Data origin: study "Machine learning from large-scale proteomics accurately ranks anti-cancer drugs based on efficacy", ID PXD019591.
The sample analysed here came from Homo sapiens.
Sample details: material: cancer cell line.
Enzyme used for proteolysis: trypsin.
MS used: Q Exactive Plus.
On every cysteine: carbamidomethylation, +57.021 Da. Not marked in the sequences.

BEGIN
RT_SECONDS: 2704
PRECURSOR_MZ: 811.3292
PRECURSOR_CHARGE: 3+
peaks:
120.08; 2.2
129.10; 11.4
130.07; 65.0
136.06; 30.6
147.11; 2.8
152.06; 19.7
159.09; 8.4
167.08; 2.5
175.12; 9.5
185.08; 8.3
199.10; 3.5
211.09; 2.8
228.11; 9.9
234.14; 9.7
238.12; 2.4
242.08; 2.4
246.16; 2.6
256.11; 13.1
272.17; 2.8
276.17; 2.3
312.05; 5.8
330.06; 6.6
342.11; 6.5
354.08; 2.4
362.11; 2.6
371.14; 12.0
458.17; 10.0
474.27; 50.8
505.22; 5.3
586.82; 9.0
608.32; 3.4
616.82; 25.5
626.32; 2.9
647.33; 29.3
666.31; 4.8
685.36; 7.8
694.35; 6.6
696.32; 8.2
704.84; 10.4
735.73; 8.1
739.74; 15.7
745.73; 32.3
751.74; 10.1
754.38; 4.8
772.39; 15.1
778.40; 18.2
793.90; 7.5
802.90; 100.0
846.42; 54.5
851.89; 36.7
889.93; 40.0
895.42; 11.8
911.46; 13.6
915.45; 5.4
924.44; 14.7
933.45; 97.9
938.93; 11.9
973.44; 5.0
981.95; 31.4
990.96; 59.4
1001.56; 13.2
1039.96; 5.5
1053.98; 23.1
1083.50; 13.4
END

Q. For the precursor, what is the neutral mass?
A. Neutral mass: 2430.966 Da; formula: (m/z − 1.00728) × 3.

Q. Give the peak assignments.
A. {"y1 +R": 175.12, "y2 +T": 276.17, "y4 +PT": 474.27, "y9++": 505.22, "y12++ +RPE": 696.32, "y15++ +PVD": 851.89, "y16++ +S": 895.42, "y17++ +S": 938.93, "y19++ +DS": 1039.96, "b2 +S[Phospho]W": 354.08, "y7-H3PO4": 685.36, "y9-H3PO4": 911.46, "y12-H3PO4++": 647.33, "y13-H3PO4++": 704.84, "y14-H3PO4++": 754.38, "y15-H3PO4++": 802.90, "y16-H3PO4++": 846.42, "y17-H3PO4++": 889.93, "y18-H3PO4++": 933.45, "y18-H2O++": 973.44, "y19-H3PO4++": 990.96, "b2-H3PO4": 256.11, "b3-H3PO4": 371.14, "b4-H3PO4": 458.17, "internal PVDRPE": 694.35, "W immonium": 159.09}

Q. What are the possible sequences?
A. S[Phospho]WDSSSPVDRPEPEAAS[Phospho]PTTR, probability 0.99

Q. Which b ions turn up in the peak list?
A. b2.

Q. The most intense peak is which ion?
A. The peak at m/z 802.90 is assigned to y15-H3PO4++, which represents the last 15 residues (PVDRPEPEAASPTTR), charge 2+ after loss of phosphoric acid.

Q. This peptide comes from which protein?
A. Zinc finger C3HC-type protein 1 (ZC3HC1, Q86WB0), residues 354 to 374.